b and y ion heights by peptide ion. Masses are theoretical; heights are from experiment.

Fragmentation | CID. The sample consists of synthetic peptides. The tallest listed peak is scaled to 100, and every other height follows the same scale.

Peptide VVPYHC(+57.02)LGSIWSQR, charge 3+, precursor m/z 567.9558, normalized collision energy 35
175.119/1% [y1], 199.144/4% [b2], 288.648/2% [y4++], 296.197/1% [b3], 303.178/1% [y2], 345.190/1% [y5++], 378.679/1% [b6++], 388.706/1% [y6++], 390.210/2% [y3], 417.217/1% [y7++],
435.221/1% [b7++], 459.260/1% [b4], 473.759/1% [y8++], 507.247/1% [b9++], 553.774/1% [y9++], 576.289/8% [y4], 622.304/1% [y10++], 656.829/4% [b11++], 689.373/1% [y5], 700.345/1% [b12++],
703.835/1% [y11++], 752.362/100% [y12++], 756.350/1% [b6], 764.374/1% [b13++], 776.405/1% [y6], 801.896/1% [y13++], 833.426/1% [y7], 869.434/1% [b7], 926.455/1% [b8], 946.510/1% [y8],
1013.487/1% [b9], 1106.541/1% [y9], 1126.571/1% [b10]

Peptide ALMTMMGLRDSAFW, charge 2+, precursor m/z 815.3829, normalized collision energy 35
316.169/1% [b3], 352.166/44% [y2], 417.217/3% [b4], 423.203/6% [y3], 476.238/1% [y8++], 503.256/2% [b9++], 510.235/2% [y4], 541.758/1% [y9++], 548.257/7% [b5], 560.769/3% [b10++],
604.285/6% [b11++], 607.278/3% [y10++], 625.262/10% [y5], 639.804/30% [b12++], 657.802/4% [y11++], 679.298/11% [b6], 713.338/82% [b13++], 723.322/11% [y12++], 736.319/6% [b7], 781.363/34% [y6],
849.403/10% [b8], 894.447/8% [y7], 951.468/35% [y8], 1005.504/29% [b9], 1082.509/26% [y9], 1120.531/8% [b10], 1207.563/24% [b11], 1213.549/8% [y10], 1278.600/100% [b12], 1314.597/6% [y11],
1425.669/39% [b13], 1445.637/2% [y12]

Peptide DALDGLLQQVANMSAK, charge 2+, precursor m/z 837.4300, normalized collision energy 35
300.155/3% [b3], 305.182/26% [y3], 415.182/6% [b4], 436.222/25% [y4], 472.204/6% [b5], 488.748/1% [y9++], 545.290/1% [y10++], 550.265/65% [y5], 585.288/36% [b6], 601.832/1% [y11++],
621.302/81% [y6], 630.342/1% [y12++], 687.856/11% [y13++], 698.372/46% [b7], 720.371/50% [y7], 744.398/24% [y14++], 779.917/3% [y15++], 826.430/19% [b8], 848.429/40% [y8], 954.489/26% [b9],
976.488/100% [y9], 1053.557/54% [b10], 1089.572/83% [y10], 1124.595/46% [b11], 1202.656/8% [y11], 1238.638/20% [b12], 1259.678/25% [y12], 1369.678/40% [b13], 1374.705/11% [y13], 1456.710/13% [b14],
1487.789/1% [y14], 1527.747/7% [b15]

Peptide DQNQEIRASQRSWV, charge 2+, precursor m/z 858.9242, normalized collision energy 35
244.093/1% [b2], 304.166/1% [y2], 358.136/1% [b3], 391.198/1% [y3], 417.217/1% [y7++], 478.233/1% [b8++], 486.194/1% [b4], 495.267/1% [y8++], 547.299/2% [y4], 551.809/10% [y9++],
585.779/1% [b10++], 615.237/2% [b5], 616.331/1% [y10++], 663.829/5% [b11++], 675.357/2% [y5], 707.345/2% [b12++], 737.381/3% [y12++], 762.389/4% [y6], 800.385/9% [b13++], 801.411/100% [y13++],
833.426/6% [y7], 884.422/2% [b7], 955.459/2% [b8], 989.528/1% [y8], 1042.491/1% [b9], 1102.612/2% [y9], 1170.550/2% [b10], 1231.654/1% [y10], 1326.651/1% [b11], 1359.713/1% [y11],
1413.683/1% [b12], 1473.756/1% [y12]

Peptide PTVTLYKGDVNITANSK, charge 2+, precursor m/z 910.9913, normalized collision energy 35
298.176/1% [b3], 348.188/8% [y3], 399.224/4% [b4], 419.225/7% [y4], 481.251/1% [y9++], 488.261/3% [b9++], 512.308/10% [b5], 520.273/22% [y5], 573.809/7% [y11++], 633.357/5% [y6],
651.359/6% [b12++], 675.371/20% [b6], 701.882/7% [b13++], 711.883/6% [y13++], 737.401/10% [b14++], 747.400/17% [y7], 762.407/17% [y14++], 794.422/8% [b15++], 803.466/31% [b7], 811.941/17% [y15++],
837.938/26% [b16++], 846.468/100% [y8], 860.488/18% [b8], 862.465/15% [y16++], 961.495/7% [y9], 975.515/23% [b9], 1018.516/99% [y10], 1074.583/20% [b10], 1146.611/46% [y11], 1188.626/6% [b11],
1301.710/32% [b12], 1309.675/50% [y12], 1402.758/9% [b13], 1422.759/15% [y13], 1473.795/15% [b14], 1523.806/10% [y14], 1587.838/5% [b15], 1622.875/2% [y15], 1674.870/4% [b16], 1723.922/1% [y16]

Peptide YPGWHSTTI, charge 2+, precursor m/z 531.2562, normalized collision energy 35
233.150/50% [y2], 261.123/19% [b2], 318.145/3% [b3], 321.145/1% [b5++], 334.197/4% [y3], 364.661/3% [b6++], 401.198/12% [y7++], 415.185/6% [b7++], 421.229/17% [y4], 449.725/100% [y8++],
465.709/91% [b8++], 504.224/19% [b4], 558.288/10% [y5], 641.283/36% [b5], 728.315/12% [b6], 744.367/3% [y6], 801.389/50% [y7], 829.363/30% [b7], 898.442/16% [y8], 930.410/29% [b8]

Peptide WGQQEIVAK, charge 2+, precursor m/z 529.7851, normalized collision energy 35
218.150/77% [y2], 244.108/16% [b2], 280.176/1% [y5++], 317.218/95% [y3], 344.205/4% [y6++], 372.167/25% [b3], 408.235/26% [y7++], 430.302/100% [y4], 436.745/3% [y8++], 500.225/13% [b4],
559.345/35% [y5], 629.268/13% [b5], 687.404/89% [y6], 742.352/19% [b6], 815.462/58% [y7], 841.420/30% [b7], 872.484/95% [y8], 912.457/27% [b8]

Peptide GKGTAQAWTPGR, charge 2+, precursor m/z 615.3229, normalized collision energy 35
175.119/5% [y1], 186.124/16% [b2], 232.140/2% [y2], 243.145/8% [b3], 272.148/1% [b6++], 307.666/2% [b7++], 329.193/96% [y3], 344.182/6% [y6++], 344.193/6% [b4], 408.212/3% [y7++],
415.230/11% [b5], 430.241/100% [y4], 451.230/2% [b9++], 522.765/15% [y10++], 528.267/5% [b11++], 543.289/21% [b6], 586.812/21% [y11++], 687.357/81% [y6], 800.405/52% [b8], 815.416/62% [y7],
886.453/49% [y8], 901.453/73% [b9], 987.501/39% [y9], 998.505/2% [b10], 1044.522/93% [y10], 1055.527/8% [b11]

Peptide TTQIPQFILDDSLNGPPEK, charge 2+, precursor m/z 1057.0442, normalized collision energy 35
331.161/4% [b3], 373.208/4% [y3], 444.245/13% [b4], 470.261/6% [y4], 478.738/1% [y9++], 527.282/7% [y5], 536.251/1% [y10++], 541.298/1% [b5], 641.325/9% [y6], 649.335/1% [y12++],
669.357/4% [b6], 754.409/3% [y7], 816.425/7% [b7], 835.425/56% [y15++], 841.441/10% [y8], 891.967/16% [y16++], 929.509/16% [b8], 955.997/6% [y17++], 956.468/13% [y9], 1006.520/4% [y18++],
1042.593/7% [b9], 1071.495/17% [y10], 1157.620/8% [b10], 1184.579/32% [y11], 1272.647/3% [b11], 1297.663/16% [y12], 1359.679/2% [b12], 1444.732/11% [y13], 1472.763/3% [b13], 1572.790/2% [y14],
1586.806/6% [b14], 1643.828/6% [b15], 1669.843/100% [y15], 1740.880/1% [b16], 1782.927/3% [y16], 1910.986/1% [y17], 1966.976/2% [b18]

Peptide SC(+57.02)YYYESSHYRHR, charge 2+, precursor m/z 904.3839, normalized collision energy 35
312.178/24% [y2], 411.133/23% [b3], 428.220/2% [y6++], 468.279/6% [y3], 471.736/30% [y7++], 536.258/2% [y8++], 574.197/11% [b4], 589.216/5% [b9++], 617.789/7% [y9++], 631.342/9% [y4],
670.748/1% [b10++], 699.321/15% [y10++], 737.260/3% [b5], 748.799/7% [b11++], 768.401/14% [y5], 780.853/14% [y11++], 817.328/6% [b12++], 855.433/7% [y6], 866.303/11% [b6], 942.465/42% [y7],
953.335/1% [b7], 1040.367/1% [b8], 1071.508/5% [y8], 1177.426/12% [b9], 1234.571/3% [y9], 1340.489/14% [b10], 1397.635/4% [y10], 1496.590/40% [b11], 1560.698/1% [y11], 1633.649/100% [b12]

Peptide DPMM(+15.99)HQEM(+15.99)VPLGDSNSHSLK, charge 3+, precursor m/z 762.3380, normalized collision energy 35
260.197/1% [y2], 286.164/1% [y5++], 343.185/1% [y6++], 344.127/1% [b3], 347.229/3% [y3], 378.644/1% [b6++], 386.701/3% [y7++], 443.165/3% [b7++], 444.215/2% [y8++], 472.725/6% [y9++],
484.288/9% [y4], 491.163/3% [b4], 516.683/18% [b8++], 529.267/5% [y10++], 566.217/31% [b9++], 571.320/8% [y5], 577.794/100% [y11++], 614.743/15% [b10++], 627.328/11% [y12++], 628.222/10% [b5],
671.285/14% [b11++], 685.363/6% [y6], 699.796/9% [b12++], 700.846/12% [y13++], 756.280/3% [b6], 757.310/1% [b13++], 772.395/10% [y7], 800.826/2% [b14++], 829.396/3% [y15++], 857.847/5% [b15++],
885.323/8% [b7], 887.422/13% [y8], 897.926/10% [y16++], 901.363/3% [b16++], 944.443/39% [y9], 969.893/6% [b17++], 971.443/8% [y17++], 1032.358/9% [b8], 1036.964/4% [y18++], 1057.527/13% [y10],
1069.951/5% [b19++], 1085.490/2% [y19++], 1131.427/46% [b9], 1154.580/61% [y11], 1228.479/1% [b10], 1253.648/2% [y12], 1341.564/1% [b11], 1398.585/1% [b12], 1400.684/1% [y13], 1513.612/1% [b13],
1801.719/1% [b16]